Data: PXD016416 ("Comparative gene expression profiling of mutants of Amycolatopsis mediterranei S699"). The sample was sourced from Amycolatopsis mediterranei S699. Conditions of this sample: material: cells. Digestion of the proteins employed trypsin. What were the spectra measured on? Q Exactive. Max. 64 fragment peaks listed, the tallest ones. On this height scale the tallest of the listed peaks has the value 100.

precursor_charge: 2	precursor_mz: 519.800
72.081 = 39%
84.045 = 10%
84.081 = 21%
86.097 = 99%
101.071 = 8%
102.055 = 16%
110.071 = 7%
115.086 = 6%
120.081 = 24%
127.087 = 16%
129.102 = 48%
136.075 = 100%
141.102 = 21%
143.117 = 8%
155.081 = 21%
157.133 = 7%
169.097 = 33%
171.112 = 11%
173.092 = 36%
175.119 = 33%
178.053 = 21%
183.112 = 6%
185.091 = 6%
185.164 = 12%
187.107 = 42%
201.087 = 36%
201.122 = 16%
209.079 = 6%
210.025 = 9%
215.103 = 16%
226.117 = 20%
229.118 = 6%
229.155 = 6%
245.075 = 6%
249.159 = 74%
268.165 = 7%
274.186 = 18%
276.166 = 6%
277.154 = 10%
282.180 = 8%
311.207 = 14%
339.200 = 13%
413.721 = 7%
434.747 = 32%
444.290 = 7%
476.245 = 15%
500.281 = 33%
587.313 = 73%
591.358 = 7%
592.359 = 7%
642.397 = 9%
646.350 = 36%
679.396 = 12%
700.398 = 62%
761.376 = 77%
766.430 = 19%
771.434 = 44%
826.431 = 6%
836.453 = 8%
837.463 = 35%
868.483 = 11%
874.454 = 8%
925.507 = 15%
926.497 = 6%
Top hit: IGPALSPEVR (confident, 99%)
Modified residues: none | Elemental formula: C46H79N13O14 | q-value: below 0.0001 | Protein match: Alpha-1,4-glucan:maltose-1-phosphate maltosyltransferase (glgE, A0A9R0U800) | Measured neutral mass: 1037.585 Da | Stretches of unproven order: P7-E8
Peak annotations:
72.081 = 39% Imm-V
84.045 = 10% Imm-E-H2O
84.081 = 21% unknown
86.097 = 99% Imm-L/I
101.071 = 8% unknown
102.055 = 16% Imm-E
110.071 = 7% unknown
115.086 = 6% unknown
120.081 = 24% unknown
127.087 = 16% unknown
129.102 = 48% unknown
136.075 = 100% unknown
141.102 = 21% unknown
143.117 = 8% a2
155.081 = 21% unknown
157.133 = 7% unknown
169.097 = 33% unknown
171.112 = 11% b2
173.092 = 36% unknown
175.119 = 33% y1
178.053 = 21% unknown
183.112 = 6% unknown
185.091 = 6% unknown
185.164 = 12% unknown
187.107 = 42% unknown
201.087 = 36% unknown
201.122 = 16% unknown
209.079 = 6% unknown
210.025 = 9% unknown
215.103 = 16% unknown
226.117 = 20% internal GPA
229.118 = 6% unknown
229.155 = 6% unknown
245.075 = 6% unknown
249.159 = 74% unknown
268.165 = 7% b3
274.186 = 18% y2
276.166 = 6% unknown
277.154 = 10% unknown
282.180 = 8% internal PAL
311.207 = 14% a4
339.200 = 13% b4
413.721 = 7% unknown
434.747 = 32% y8++
444.290 = 7% unknown
476.245 = 15% unknown
500.281 = 33% y4
587.313 = 73% y5
591.358 = 7% unknown
592.359 = 7% unknown
642.397 = 9% unknown
646.350 = 36% unknown
679.396 = 12% unknown
700.398 = 62% y6
761.376 = 77% unknown
766.430 = 19% unknown
771.434 = 44% y7
826.431 = 6% unknown
836.453 = 8% unknown
837.463 = 35% unknown
868.483 = 11% y8
874.454 = 8% unknown
925.507 = 15% y9
926.497 = 6% unknown